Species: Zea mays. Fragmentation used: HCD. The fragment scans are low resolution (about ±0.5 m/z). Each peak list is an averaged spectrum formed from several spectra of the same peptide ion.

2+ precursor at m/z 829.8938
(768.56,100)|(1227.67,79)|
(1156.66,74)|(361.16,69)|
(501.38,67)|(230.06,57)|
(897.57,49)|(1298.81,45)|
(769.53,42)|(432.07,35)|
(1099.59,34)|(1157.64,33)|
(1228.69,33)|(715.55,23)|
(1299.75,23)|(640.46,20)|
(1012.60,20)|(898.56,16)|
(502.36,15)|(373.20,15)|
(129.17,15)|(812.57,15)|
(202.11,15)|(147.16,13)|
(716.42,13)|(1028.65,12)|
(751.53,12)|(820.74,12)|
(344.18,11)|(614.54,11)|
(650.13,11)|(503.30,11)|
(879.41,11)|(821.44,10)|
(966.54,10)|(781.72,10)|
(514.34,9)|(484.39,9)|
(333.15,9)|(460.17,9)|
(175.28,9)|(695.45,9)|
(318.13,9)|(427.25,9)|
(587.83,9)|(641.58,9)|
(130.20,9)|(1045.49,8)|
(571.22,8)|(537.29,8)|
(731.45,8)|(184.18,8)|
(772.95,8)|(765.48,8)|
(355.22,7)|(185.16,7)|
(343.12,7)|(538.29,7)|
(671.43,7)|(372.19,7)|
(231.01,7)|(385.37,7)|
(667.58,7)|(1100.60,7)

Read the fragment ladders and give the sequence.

For the precursor at m/z 829.8938 in charge state 2+, the neutral mass is 1657.773 Da.

Series: y; read from: C-terminus; start: water plus a proton (19.018):
y1 147.16: +128.14 = K/Q
y? 501.38: +354.22 = an unresolved gap
y? 671.43: +170.05 = a gap consistent with A + V, or G + L/I
y? 768.56: +97.13 = P
y? 897.57: +129.01 = E
y? 1012.60: +115.03 = D
y? 1099.59: +86.99 = S
y? 1156.66: +57.07 = G
y? 1227.67: +71.01 = A
y? 1298.81: +71.14 = A
Step from the last y ion to MH+: 359.97 = an unresolved gap

b ions: N-terminus first, starting mass one proton (1.007):
b2 230.06: +229.05 = a gap consistent with D + N, or K/Q + T
b3 361.16: +131.10 = M
b4 432.07: +70.91 = A
b? 1045.49: +613.42 = an unresolved gap

b 1045.49 plus y 671.43 differs from the neutral mass plus two protons by 57.13 = G
b 1045.49 plus y 501.38 differs from the neutral mass plus two protons by 112.92 = L/I

These singly charged ions give only part of the sequence: (229.05 Da)MAAGSDEPGL(354.22 Da)(K/Q). Leu and Ile weigh the same, so both are written L.

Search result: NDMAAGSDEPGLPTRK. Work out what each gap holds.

229.05 Da is ND, whose residues add up to 229.070.
354.22 Da is PTR, whose residues add up to 354.202.
Calculated mass 1657.773 Da; observed 1657.773 Da.

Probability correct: 99%
Fragment ions:
  129.17 y1-H2O
  147.16 y1
  202.11 a2
  230.06 b2
  333.15 a3
  343.12 b3-H2O
  344.18 b3-NH3
  361.16 b3
  432.07 b4
  484.39 y4-NH3
  501.38 y4
  502.36 y4 iso1
  614.54 y5 or y12++
  650.13 y13++
  671.43 y6
  715.55 y14++
  751.53 y7-NH3
  768.56 y7
  769.53 y7 iso1
  772.95 y15++
  820.74 parent-H2O++
  897.57 y8
  898.56 y8 iso1
  1012.60 y9
  1045.49 b11
  1099.59 y10
  1100.60 y10 iso1
  1156.66 y11
  1157.64 y11 iso1
  1227.67 y12
  1228.69 y12 iso1
  1298.81 y13
  1299.75 y13 iso1